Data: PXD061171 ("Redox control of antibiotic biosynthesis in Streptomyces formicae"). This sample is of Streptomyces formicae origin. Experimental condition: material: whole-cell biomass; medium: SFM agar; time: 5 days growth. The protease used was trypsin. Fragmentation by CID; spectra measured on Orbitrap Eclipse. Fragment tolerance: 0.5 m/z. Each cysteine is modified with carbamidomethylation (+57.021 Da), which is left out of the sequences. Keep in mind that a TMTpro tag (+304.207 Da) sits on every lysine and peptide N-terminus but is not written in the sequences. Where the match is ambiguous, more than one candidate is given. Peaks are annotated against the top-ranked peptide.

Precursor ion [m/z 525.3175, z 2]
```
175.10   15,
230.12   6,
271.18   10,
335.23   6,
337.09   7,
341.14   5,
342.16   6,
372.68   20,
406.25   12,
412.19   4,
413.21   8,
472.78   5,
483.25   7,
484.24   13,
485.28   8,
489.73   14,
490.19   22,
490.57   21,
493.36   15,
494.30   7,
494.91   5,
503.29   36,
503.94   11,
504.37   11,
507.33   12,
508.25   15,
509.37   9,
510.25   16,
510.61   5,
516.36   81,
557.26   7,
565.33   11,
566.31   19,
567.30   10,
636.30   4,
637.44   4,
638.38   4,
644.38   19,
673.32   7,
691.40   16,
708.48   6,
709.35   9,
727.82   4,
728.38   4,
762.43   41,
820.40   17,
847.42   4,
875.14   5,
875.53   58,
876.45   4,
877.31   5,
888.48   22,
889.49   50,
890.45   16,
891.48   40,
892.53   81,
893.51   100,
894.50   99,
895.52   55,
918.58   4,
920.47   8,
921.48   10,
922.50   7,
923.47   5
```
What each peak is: 175.10: y1+ | 557.26: y5+ | 644.38: y6+ | 406.25: b1+ | 493.36: b2+ | 691.40: b4+ | 762.43: b5+ | 875.53: b6+ | 271.18: y2-NH3+ | 341.14: y3-H2O+ | 342.16: y3-NH3+ | 673.32: b4-H2O+ | 516.36: precursor-H2O++ | 876.45: b6+ M+1
Best hit: TSPTALR (confidence 0.95)
Calculated monoisotopic mass: 1048.6201 Da
Mass error: +0.3 ppm
Explained intensity: 25%
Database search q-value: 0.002
Source protein: N-carbamoylputrescine amidase (KY5_6137c, A0A291QI86)
Protein's organism: Streptomyces formicae
Observed mass: 1048.620 Da
Order not fixed by the main ion series: P3-T4